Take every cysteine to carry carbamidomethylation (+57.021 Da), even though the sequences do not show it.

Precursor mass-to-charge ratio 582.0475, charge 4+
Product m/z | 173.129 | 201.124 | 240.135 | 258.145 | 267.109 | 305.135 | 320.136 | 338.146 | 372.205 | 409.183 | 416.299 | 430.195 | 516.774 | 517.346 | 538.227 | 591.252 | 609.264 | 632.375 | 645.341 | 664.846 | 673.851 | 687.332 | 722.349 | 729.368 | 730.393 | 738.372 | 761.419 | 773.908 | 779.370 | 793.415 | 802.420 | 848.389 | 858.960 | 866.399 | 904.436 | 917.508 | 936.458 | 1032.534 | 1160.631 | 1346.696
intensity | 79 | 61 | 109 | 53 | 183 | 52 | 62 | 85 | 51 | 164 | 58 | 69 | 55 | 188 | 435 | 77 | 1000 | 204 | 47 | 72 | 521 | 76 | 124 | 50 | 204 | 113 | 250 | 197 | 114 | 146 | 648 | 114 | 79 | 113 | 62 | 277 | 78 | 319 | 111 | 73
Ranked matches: {"HEAAEALGSLGEKDGVEDTLRK": "secure, 99%"}
Molecular formula: C97H161N29O37
Monoisotopic mass: 2324.1608 Da
Error: +0.0 ppm
Share of listed intensity explained: 94%
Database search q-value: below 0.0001
Protein match: Deoxyhypusine hydroxylase (LIA1, Q4HZ35)
Precursor neutral mass: 2324.161 Da
Order not fixed by the main ion series: H1-E2, G15-V16, L20-K22
Ions assigned: y3 at 416.30, y4 at 517.35, y5 at 632.38, y6 at 761.42, y8 at 917.51, y9 at 1032.53, y9++ at 516.77, y10 at 1160.63, y11++ at 645.34, y12 at 1346.70, y12++ at 673.85, y13++ at 730.39, y14++ at 773.91, y15++ at 802.42, y16++ at 858.96, b2 at 267.11, b3 at 338.15, b4 at 409.18, b5 at 538.23, b6 at 609.26, b6++ at 305.14, b7 at 722.35, b8 at 779.37, b9 at 866.40, y6-H2O++ at 372.21, y12-H2O++ at 664.85, y15-H2O++ at 793.42, b3-H2O at 320.14, b6-H2O at 591.25, b9-H2O at 848.39, internal-SL-CO at 173.13, internal-SL at 201.12, internal-EK-H2O at 240.14, internal-EK at 258.15, internal-GEKD at 430.20

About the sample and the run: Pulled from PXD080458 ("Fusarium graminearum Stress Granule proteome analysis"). Origin (species): Fusarium graminearum. Sample details: extract: stress granule-enriched fraction. Proteolytic enzyme: trypsin. Mass spectrometer used: Q Exactive.